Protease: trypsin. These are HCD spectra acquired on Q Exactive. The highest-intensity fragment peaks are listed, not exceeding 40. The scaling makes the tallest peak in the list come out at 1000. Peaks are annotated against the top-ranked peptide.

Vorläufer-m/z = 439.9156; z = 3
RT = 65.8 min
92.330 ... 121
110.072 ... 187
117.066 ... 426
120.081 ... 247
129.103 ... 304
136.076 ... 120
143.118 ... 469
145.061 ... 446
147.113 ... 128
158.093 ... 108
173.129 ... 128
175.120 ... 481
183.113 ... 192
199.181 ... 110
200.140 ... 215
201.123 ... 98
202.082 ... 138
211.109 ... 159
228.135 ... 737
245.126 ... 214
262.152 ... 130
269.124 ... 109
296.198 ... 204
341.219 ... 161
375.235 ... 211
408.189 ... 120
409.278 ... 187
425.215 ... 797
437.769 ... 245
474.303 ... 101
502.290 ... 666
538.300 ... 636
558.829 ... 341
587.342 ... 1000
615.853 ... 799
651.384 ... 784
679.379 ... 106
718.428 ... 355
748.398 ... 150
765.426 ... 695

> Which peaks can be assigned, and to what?
y_1 (175.12) | y_2 (262.15) | y_3 (375.24) | y_4 (474.30) | y_6 (718.43) | y_7^2 (437.77) | y_8^2 (502.29) | y_9^2 (558.83) | y_10^2 (587.34) | y_11^2 (615.85) | b_2 (145.06) | b_3 (202.08) | y_1-17 (158.09) | y_2-17 (245.13) | a_2 (117.07) | LS-28 internal (173.13) | LS-18 internal (183.11) | LS internal (201.12) | GGI internal (228.14) | imm. F (120.08)

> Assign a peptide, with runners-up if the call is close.
SGGIERPFVLSR (99%)